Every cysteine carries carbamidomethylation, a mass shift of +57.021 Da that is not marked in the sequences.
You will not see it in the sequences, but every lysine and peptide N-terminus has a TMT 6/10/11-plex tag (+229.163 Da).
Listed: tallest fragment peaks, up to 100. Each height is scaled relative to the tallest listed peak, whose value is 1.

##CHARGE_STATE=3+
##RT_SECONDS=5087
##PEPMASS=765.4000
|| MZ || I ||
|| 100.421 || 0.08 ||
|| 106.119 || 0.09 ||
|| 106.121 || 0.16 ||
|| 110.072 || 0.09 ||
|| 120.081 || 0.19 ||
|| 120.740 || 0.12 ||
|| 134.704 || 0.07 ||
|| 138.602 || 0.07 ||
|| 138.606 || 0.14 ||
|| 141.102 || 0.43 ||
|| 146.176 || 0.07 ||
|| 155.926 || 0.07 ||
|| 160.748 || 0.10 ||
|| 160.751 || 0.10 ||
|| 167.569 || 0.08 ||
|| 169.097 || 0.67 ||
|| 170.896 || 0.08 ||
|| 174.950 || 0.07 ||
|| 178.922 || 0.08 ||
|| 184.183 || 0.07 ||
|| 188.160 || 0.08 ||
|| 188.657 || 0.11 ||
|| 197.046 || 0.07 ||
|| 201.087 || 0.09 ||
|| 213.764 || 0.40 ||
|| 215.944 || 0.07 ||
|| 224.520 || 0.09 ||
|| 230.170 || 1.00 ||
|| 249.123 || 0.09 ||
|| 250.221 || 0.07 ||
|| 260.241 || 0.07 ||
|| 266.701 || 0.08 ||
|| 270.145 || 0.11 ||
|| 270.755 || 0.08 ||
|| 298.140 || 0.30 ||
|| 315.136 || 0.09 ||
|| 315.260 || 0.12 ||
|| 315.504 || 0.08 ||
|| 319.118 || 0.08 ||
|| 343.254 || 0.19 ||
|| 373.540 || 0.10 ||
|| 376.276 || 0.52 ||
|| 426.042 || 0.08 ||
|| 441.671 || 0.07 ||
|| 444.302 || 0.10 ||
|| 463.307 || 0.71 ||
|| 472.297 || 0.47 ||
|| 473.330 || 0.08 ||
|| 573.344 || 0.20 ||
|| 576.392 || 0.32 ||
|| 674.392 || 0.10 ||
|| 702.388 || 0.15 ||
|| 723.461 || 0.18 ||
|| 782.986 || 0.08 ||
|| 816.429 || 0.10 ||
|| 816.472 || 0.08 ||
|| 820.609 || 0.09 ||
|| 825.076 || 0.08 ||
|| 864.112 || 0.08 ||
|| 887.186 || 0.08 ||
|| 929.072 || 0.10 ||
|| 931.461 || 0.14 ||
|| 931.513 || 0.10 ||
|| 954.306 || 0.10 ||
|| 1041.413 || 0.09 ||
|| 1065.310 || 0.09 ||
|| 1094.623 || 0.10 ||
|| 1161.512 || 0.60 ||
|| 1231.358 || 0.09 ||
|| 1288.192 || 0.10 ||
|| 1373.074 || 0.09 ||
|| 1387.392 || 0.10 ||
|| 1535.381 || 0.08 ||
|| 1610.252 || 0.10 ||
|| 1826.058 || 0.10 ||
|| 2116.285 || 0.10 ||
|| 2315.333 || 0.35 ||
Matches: {"LETENDDDLPAEFLSK": "very high, 99%"}
Monoisotopic mass: 2293.1731 Da | Matched intensity: 44% | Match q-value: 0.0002 | Protein match: protein O-GlcNAcase (Oga, Q9VDC9) | Protein positions: 307-322 | Taxon: Drosophila melanogaster | Precursor neutral mass: 2293.178 Da | Residues the ladder does not order: L9-E12
Peak labels: whole tag 230.170; y2 463.307; b8 1161.512; y1 376.276; b2 472.297; y3 576.392; PAE internal 298.140; b3 573.344; imm F 120.081; b1 343.254; y4 723.461; b4 702.388; b6 931.461; a1 315.260; a2 444.302; b5 816.429; a4 674.392

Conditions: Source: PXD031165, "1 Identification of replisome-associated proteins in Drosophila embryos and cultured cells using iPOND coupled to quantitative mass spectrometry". The specimen is from Drosophila melanogaster. Sample conditions: material: whole embryos; time: 3-5 h after egg laying (post-MZT); extract: iPOND streptavidin pull-down of EdU-labelled nascent chromatin; multiplexed conditions: EdU pulse and thymidine chase replicates. enzyme=trypsin. Fragmented by HCD.